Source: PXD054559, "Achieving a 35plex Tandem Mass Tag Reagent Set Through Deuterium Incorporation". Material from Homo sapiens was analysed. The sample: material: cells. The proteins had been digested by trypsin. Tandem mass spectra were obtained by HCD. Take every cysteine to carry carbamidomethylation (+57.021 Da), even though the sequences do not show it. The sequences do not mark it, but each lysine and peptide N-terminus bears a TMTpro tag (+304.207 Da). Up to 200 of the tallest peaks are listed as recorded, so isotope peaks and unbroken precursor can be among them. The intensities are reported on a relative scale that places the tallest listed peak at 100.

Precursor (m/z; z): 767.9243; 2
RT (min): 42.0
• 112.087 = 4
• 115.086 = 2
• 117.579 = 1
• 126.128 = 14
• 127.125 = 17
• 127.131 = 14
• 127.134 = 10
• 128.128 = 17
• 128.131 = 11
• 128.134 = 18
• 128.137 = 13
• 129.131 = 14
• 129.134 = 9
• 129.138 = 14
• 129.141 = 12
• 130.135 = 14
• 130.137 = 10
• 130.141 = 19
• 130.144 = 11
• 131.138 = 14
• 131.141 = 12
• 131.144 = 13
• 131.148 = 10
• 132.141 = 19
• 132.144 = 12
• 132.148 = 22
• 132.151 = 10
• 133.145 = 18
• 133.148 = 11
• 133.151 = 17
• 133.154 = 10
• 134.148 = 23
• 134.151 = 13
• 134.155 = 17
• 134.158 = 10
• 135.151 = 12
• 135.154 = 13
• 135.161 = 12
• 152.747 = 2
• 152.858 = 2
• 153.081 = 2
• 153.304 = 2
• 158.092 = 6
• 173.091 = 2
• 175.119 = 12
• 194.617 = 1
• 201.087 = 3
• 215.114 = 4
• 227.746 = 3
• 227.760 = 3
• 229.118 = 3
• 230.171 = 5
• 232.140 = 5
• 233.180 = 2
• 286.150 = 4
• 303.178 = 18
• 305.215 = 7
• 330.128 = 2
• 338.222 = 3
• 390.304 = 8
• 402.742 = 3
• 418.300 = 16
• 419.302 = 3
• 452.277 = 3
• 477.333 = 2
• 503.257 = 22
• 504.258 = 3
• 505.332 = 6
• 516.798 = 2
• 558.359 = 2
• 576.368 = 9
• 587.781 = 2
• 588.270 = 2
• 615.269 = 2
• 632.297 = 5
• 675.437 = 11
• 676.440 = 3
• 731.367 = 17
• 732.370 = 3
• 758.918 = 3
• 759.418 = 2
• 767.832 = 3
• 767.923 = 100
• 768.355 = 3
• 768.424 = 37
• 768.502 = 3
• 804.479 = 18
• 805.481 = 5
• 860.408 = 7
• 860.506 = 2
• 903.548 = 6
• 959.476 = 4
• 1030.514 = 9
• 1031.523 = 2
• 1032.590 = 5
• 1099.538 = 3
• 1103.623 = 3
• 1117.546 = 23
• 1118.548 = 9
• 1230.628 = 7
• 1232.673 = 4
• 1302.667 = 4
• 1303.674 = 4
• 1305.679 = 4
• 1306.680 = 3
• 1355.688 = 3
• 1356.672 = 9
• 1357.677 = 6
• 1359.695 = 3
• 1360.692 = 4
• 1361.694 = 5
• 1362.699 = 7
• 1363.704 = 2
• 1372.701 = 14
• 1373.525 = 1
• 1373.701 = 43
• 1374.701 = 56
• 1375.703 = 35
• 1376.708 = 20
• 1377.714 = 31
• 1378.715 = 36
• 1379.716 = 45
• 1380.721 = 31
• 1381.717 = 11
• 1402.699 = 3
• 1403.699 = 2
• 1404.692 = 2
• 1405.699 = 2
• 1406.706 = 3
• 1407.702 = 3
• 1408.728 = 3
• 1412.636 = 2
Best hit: LSAVEVEAEAGR - secure
Modified residues: only the fixed ones | Formula: C59[13C]7H112N16[15N]2O23 | Monoisotopic mass: 1533.8323 Da | Precursor mass error: +1.1 ppm | Share of listed intensity explained: 66% | Bond coverage: 11 of 11 | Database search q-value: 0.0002 | Taxon: Homo sapiens | Measured neutral mass: 1533.834 Da | Order not fixed by the main ion series: none
Identified fragments: 112.087 (imm. R-NH3) | 126.128 (reporter ion) | 127.125 (reporter ion) | 127.131 (reporter ion) | 127.134 (reporter ion) | 128.128 (reporter ion) | 128.131 (reporter ion) | 128.134 (reporter ion) | 128.137 (reporter ion) | 129.131 (reporter ion) | 129.134 (reporter ion) | 129.138 (reporter ion) | 129.141 (reporter ion) | 130.135 (reporter ion) | 130.137 (reporter ion) | 130.141 (reporter ion) | 130.144 (reporter ion) | 131.138 (reporter ion) | 131.141 (reporter ion) | 131.144 (reporter ion) | 131.148 (reporter ion) | 132.141 (reporter ion) | 132.144 (reporter ion) | 132.148 (reporter ion) | 132.151 (reporter ion) | 133.145 (reporter ion) | 133.148 (reporter ion) | 133.151 (reporter ion) | 133.154 (reporter ion) | 134.148 (reporter ion) | 134.151 (reporter ion) | 134.155 (reporter ion) | 134.158 (reporter ion) | 135.151 (reporter ion) | 135.154 (reporter ion) | 135.161 (reporter ion) | 158.092 (y1-NH3) | 175.119 (y1) | 215.114 (y2-NH3) | 232.140 (y2) | 286.150 (y3-NH3) | 303.178 (y3) | 305.215 (whole tag) | 330.128 (int(EAE)) | 390.304 (a1) | 418.300 (b1) | 419.302 (b1+i) | 477.333 (a2) | 503.257 (y5) | 504.258 (y5+i) | 505.332 (b2) | 558.359 (b3-H2O) | 576.368 (b3) | 615.269 (y6-NH3) | 632.297 (y6) | 675.437 (b4) | 676.440 (b4+i) | 731.367 (y7) | 732.370 (y7+i) | 758.918 (prec-H2O^2) | 759.418 (prec-H2O^2+i) | 767.923 (prec^2) | 768.424 (prec^2+i) | 804.479 (b5) | 805.481 (b5+i) | 860.408 (y8) | 903.548 (b6) | 959.476 (y9) | 1030.514 (y10) | 1031.523 (y10+i) | 1032.590 (b7) | 1099.538 (y11-H2O) | 1103.623 (b8) | 1117.546 (y11) | 1118.548 (y11+i) | 1232.673 (b9)